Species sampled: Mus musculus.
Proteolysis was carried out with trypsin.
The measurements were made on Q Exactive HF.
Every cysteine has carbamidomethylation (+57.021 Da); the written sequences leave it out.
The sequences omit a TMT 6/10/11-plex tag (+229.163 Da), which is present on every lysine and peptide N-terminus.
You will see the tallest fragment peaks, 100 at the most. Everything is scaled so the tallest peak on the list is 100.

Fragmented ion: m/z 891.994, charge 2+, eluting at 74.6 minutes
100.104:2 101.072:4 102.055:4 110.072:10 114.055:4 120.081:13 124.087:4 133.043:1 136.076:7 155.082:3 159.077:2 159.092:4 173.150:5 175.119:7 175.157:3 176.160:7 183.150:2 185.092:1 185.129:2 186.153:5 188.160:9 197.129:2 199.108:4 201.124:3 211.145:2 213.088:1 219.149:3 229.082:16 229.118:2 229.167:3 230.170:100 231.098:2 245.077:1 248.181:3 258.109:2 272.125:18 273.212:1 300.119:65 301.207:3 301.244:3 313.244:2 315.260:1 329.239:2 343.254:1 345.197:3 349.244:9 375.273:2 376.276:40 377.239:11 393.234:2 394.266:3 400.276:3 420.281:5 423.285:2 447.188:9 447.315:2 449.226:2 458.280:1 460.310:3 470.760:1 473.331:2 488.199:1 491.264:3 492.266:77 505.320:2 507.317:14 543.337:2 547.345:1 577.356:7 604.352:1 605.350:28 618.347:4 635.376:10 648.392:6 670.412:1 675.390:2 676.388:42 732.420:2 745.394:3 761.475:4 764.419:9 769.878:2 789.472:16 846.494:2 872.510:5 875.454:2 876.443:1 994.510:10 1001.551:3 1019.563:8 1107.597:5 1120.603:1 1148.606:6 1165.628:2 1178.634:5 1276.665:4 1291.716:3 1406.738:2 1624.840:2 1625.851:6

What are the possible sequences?
FDLALTEEQMK
Certainty: firm, 99%
Other possibilities: none in contention

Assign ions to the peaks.
101.072 = Q immonium, 102.055 = E immonium, 120.081 = F immonium, 185.129 = int LA, 201.124 = int DL-CO, 213.088 = int TE-H2O, 229.118 = int DL, 230.170 = cleaved tag, 231.098 = int TE, 258.109 = int EQ, 349.244 = a1, 376.276 = y1, 377.239 = b1, 488.199 = int TEEQ, 492.266 = b2, 507.317 = y2, 577.356 = a3, 605.350 = b3, 618.347 = y3-NH3, 635.376 = y3, 648.392 = a4, 676.388 = b4, 761.475 = a5, 764.419 = y4, 789.472 = b5, 872.510 = b6-H2O, 875.454 = y5-H2O, 876.443 = y5-NH3, 994.510 = y6, 1001.551 = b7-H2O, 1019.563 = b7, 1107.597 = y7, 1120.603 = a8, 1148.606 = b8, 1178.634 = y8, 1276.665 = b9, 1291.716 = y9, 1406.738 = y10

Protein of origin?
Large ribosomal subunit protein bL19m (Mrpl19, Q9D338), residues 245 to 255.